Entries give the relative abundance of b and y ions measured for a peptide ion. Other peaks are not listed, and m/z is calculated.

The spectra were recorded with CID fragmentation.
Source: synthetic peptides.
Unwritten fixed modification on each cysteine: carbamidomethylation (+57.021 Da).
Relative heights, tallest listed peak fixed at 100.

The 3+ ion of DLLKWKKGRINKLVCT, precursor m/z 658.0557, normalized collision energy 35
BEGIN PEAKS
  (229.118 7) = b2
  (280.096 12) = y2
  (342.202 4) = b3
  (379.165 2) = y3
  (392.739 1) = b6^2
  (424.239 1) = y7^2
  (456.787 2) = b7^2
  (470.297 4) = b4
  (485.298 1) = b8^2
  (492.249 2) = y4
  (502.289 2) = y8^2
  (530.800 10) = y9^2
  (563.348 6) = b9^2
  (594.848 14) = y10^2
  (619.890 48) = b10^2
  (620.344 29) = y5
  (658.895 1) = y11^2
  (676.912 10) = b11^2
  (734.387 4) = y6
  (740.959 12) = b12^2
  (751.935 69) = y12^2
  (784.472 5) = b6
  (797.501 26) = b13^2
  (815.982 37) = y13^2
  (847.035 100) = b14^2
  (847.471 100) = y7
  (872.524 19) = y14^2
  (912.567 3) = b7
  (927.051 9) = b15^2
  (929.066 1) = y15^2
  (969.588 1) = b8
  (1003.572 1) = y8
  (1060.593 2) = y9
  (1125.689 1) = b9
  (1188.688 1) = y10
  (1238.773 1) = b10
  (1316.783 1) = y11
  (1352.816 1) = b11
  (1502.862 1) = y12
END PEAKS

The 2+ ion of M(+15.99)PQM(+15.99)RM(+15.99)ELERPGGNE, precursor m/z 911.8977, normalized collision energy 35
BEGIN PEAKS
  (373.154 1) = b3
  (436.217 1) = y8^2
  (473.199 5) = y5
  (520.189 1) = b4
  (597.751 1) = b9^2
  (629.300 20) = y6
  (652.307 1) = y11^2
  (675.802 7) = b10^2
  (676.291 7) = b5
  (724.328 1) = b11^2
  (725.824 4) = y12^2
  (752.839 1) = b12^2
  (758.343 16) = y7
  (781.350 7) = b13^2
  (789.854 18) = y13^2
  (823.326 2) = b6
  (838.371 5) = b14^2
  (838.380 5) = y14^2
  (871.427 100) = y8
  (952.369 4) = b7
  (1000.469 2) = y9
  (1065.453 1) = b8
  (1147.505 2) = y10
  (1194.495 7) = b9
  (1303.606 1) = y11
  (1350.596 1) = b10
  (1561.692 1) = b13
END PEAKS

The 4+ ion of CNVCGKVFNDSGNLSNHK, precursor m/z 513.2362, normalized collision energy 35
BEGIN PEAKS
  (147.113 1) = y1
  (162.420 1) = y4^3
  (200.115 3) = y5^3
  (238.129 1) = y6^3
  (243.127 2) = y4^2
  (257.137 2) = y7^3
  (275.081 16) = b2
  (284.172 2) = y2
  (286.147 2) = y8^3
  (299.669 7) = y5^2
  (356.690 7) = y6^2
  (360.152 4) = b6^2
  (362.504 1) = y10^3
  (374.149 21) = b3
  (385.201 17) = y7^2
  (398.215 10) = y3
  (411.527 10) = y11^3
  (428.717 52) = y8^2
  (444.549 9) = y12^3
  (483.220 6) = b8^2
  (485.247 68) = y4
  (486.231 16) = y9^2
  (487.248 8) = y13^3
  (506.255 40) = y14^3
  (534.180 9) = b4
  (540.242 7) = b9^2
  (543.252 17) = y10^2
  (559.599 70) = y15^3
  (591.201 7) = b5
  (592.621 100) = y16^3
  (598.331 63) = y5
  (616.786 22) = y11^2
  (630.636 23) = y17^3
  (635.277 12) = b17^3
  (641.271 14) = b11^2
  (666.321 16) = y12^2
  (669.782 9) = b12^2
  (712.374 10) = y6
  (719.296 11) = b6
  (726.803 27) = b13^2
  (730.368 2) = y13^2
  (758.879 5) = y14^2
  (769.395 11) = y7
  (818.365 4) = b7
  (826.861 1) = b15^2
  (838.894 7) = y15^2
  (856.427 2) = y8
  (888.428 1) = y16^2
  (965.433 2) = b8
  (971.454 1) = y9
  (1079.476 2) = b9
  (1085.497 1) = y10
  (1281.535 1) = b11
  (1338.557 1) = b12
END PEAKS

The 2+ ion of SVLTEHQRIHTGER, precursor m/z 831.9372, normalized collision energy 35
BEGIN PEAKS
  (300.192 1) = b3
  (304.162 2) = y2
  (361.183 8) = y3
  (398.203 1) = b7^2
  (401.239 2) = b4
  (434.741 2) = y7^2
  (462.231 15) = y4
  (476.254 2) = b8^2
  (498.770 1) = y8^2
  (530.282 2) = b5
  (532.796 2) = b9^2
  (567.300 100) = y9^2
  (599.290 32) = y5
  (601.325 12) = b10^2
  (631.821 10) = y10^2
  (651.849 6) = b11^2
  (667.341 12) = b6
  (680.360 5) = b12^2
  (682.345 8) = y11^2
  (712.374 34) = y6
  (738.887 13) = y12^2
  (744.881 18) = b13^2
  (788.421 9) = y13^2
  (795.400 12) = b7
  (868.475 3) = y7
  (951.501 27) = b8
  (996.533 3) = y8
  (1064.585 16) = b9
  (1133.592 2) = y9
  (1201.644 20) = b10
  (1262.635 1) = y10
  (1302.691 2) = b11
  (1359.713 3) = b12
  (1363.682 1) = y11
  (1476.767 1) = y12
  (1488.755 39) = b13
END PEAKS